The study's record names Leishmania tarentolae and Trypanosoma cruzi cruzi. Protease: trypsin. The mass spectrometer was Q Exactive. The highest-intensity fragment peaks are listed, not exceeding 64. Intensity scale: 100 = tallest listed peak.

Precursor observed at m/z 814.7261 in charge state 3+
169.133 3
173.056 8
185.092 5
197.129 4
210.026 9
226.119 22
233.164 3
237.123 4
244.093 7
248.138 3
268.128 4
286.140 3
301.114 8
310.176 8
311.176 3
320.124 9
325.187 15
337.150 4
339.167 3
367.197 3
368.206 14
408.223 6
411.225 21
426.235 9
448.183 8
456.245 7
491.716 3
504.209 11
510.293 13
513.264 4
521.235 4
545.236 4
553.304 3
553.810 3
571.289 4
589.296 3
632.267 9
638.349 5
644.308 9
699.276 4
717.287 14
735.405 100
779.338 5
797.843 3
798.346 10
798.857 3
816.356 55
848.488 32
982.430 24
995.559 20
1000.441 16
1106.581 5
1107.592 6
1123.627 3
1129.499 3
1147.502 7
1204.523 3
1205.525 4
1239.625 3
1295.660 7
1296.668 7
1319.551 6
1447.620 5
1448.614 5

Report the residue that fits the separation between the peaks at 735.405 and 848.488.
Subtraction gives 113.083, which matches the residue mass of leucine or isoleucine (L/I) (113.084).

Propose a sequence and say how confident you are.
1. VPSTAGMGDPSFGDQFLPQVTYK - 95%

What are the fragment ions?
y6 at 735.405; b9 at 816.356; y7 at 848.488; b11-H2O at 982.430; PQ internal at 226.119; y3 at 411.225; y8 at 995.559; b11 at 1000.441; PQV internal at 325.187; y6 2+ at 368.206; y4 at 510.293; PSFGD internal at 504.209; b9-H2O at 798.346; FGD internal at 320.124; b7 at 644.308; PQVT internal at 426.235; PSFGDQ internal at 632.267; GDQ internal at 301.114; y2 at 310.176; FGDQ internal at 448.183; GD internal at 173.056; y11 M+1 at 1296.668; y11 at 1295.660; b5 at 456.245; b12 at 1147.502; DQ internal at 244.093; b14 at 1319.551; y9-NH3 M+1 at 1107.592; b15 M+1 at 1448.614; y5 at 638.349; b15 at 1447.620; PS internal at 185.092; y9-NH3 at 1106.581; b6 at 513.264; PST-H2O internal at 268.128; b2 at 197.129; PSTAGM internal at 545.236; PQVTY internal at 589.296; y9-H2O 2+ M+1 at 553.810; b12-H2O at 1129.499; b4-H2O at 367.197; y9-H2O 2+ at 553.304; a2 at 169.133; y9 at 1123.627; PST internal at 286.140; b13 at 1204.523

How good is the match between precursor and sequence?
Compared with the calculated m/z (814.7264), the error amounts to -0.3 ppm.

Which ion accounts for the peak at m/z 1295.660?
Identity of m/z 1295.660: y11 - the last 11 residues (GDQFLPQVTYK), charge 1+.